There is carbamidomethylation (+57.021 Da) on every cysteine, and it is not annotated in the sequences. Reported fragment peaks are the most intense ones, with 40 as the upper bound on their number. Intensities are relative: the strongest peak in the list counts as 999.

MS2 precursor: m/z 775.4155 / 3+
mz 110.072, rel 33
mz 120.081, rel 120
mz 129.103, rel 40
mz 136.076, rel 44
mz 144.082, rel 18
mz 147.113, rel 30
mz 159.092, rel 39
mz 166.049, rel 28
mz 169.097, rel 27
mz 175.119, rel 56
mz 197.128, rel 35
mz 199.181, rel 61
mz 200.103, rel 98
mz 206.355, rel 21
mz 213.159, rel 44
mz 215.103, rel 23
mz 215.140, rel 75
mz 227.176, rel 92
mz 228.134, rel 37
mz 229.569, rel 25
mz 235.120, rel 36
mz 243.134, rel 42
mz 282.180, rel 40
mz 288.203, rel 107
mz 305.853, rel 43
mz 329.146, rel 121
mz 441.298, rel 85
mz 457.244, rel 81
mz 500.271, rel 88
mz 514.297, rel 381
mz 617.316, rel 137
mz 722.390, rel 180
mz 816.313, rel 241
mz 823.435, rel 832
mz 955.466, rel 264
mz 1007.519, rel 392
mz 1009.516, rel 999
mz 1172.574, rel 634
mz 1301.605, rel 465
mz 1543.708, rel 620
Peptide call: AQELLLILEEYWTAHPEIR [high, 99%]
Modifications: none
Formula: C108H166N26O31
Error: +1.5 ppm
Protein's organism: Toxoplasma gondii
Measured neutral mass: 2323.225 Da
Order not fixed by the main ion series: A1-Q2, L4-E9, A14-H15, P16-E17
Fragment matches:
- immonium H, 110.072
- immonium Y, 136.076
- immonium W, 159.092
- y1, 175.119
- internal LL-CO, 199.181
- b2, 200.103
- internal EL-CO, 215.140
- internal LL, 227.176
- internal HP, 235.120
- internal EL, 243.134
- y2, 288.203
- b3, 329.146
- y4, 514.297
- y6, 722.390
- y7, 823.435
- y8, 1009.516
- y9, 1172.574
- y10, 1301.605

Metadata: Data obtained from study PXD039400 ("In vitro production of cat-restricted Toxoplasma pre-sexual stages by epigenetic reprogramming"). Species in the dataset: Homo sapiens and Toxoplasma gondii RH. Recorded for this sample: strain: RH AP2XII-1 mAID / AP2XI-2 mAID; material: infected human foreskin fibroblast cells; genotype: AP2XII-1 and AP2XI-2 conditional double knockdown (auxin-inducible degron); treatment: indole-3-acetic acid (AP2 depletion); time: 48 h; medium: DMEM with 10% fetal bovine serum. Protein digestion was performed with trypsin. Instrument used: Q Exactive HF.